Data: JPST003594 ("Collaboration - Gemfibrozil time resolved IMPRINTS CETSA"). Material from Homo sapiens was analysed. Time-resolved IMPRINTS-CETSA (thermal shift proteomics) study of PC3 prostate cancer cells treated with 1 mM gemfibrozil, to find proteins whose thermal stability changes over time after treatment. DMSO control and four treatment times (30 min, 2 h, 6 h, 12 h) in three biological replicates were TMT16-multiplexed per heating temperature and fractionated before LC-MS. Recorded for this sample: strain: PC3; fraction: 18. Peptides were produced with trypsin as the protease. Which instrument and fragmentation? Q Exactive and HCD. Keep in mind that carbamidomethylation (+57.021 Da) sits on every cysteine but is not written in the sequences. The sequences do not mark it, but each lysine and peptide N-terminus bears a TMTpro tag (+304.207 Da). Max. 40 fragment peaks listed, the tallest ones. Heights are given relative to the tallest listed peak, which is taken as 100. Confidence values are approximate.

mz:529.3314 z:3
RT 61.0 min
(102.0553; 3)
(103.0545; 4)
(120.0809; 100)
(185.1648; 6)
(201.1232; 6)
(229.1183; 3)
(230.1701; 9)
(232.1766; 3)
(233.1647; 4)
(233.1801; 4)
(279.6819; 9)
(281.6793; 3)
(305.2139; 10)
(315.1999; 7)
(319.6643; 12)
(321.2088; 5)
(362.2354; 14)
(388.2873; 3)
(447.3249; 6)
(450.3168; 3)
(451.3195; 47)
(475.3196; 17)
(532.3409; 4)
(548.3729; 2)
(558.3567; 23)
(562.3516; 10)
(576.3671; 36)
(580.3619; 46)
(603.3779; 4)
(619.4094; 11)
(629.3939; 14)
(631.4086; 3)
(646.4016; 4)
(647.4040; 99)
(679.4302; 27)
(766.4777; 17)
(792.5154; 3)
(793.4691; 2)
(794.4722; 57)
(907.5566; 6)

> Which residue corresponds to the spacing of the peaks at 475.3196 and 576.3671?
The distance between the peaks is 101.0475, which fits the residue mass of threonine (T), 101.0477.

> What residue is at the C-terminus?
That is lysine (K).

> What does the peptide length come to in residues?
9 amino acid residues.

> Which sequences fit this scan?
GITAFIVEK (99%)

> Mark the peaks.
102.0553: E immonium; 120.0809: F immonium; 201.1232: internal-VE-CO; 229.1183: internal-VE; 281.6793: y2-H2O++; 305.2139: whole tag; 362.2354: b1; 447.3249: a2; 451.3195: y1; 475.3196: b2; 548.3729: a3; 558.3567: b3-H2O; 562.3516: y2-H2O; 576.3671: b3; 580.3619: y2; 619.4094: a4; 629.3939: b4-H2O; 647.4040: b4; 679.4302: y3; 766.4777: a5; 792.5154: y4; 794.4722: b5; 907.5566: b6

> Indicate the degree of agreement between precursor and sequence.
With a calculated m/z of 529.3318, the error comes to -0.8 ppm.

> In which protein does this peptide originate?
Isovaleryl-CoA dehydrogenase, mitochondrial (IVD, P26440), residues 224 to 232.

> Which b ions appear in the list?
b1, b2, b3, b4, b5 and b6.

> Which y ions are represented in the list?
y1, y2, y3 and y4.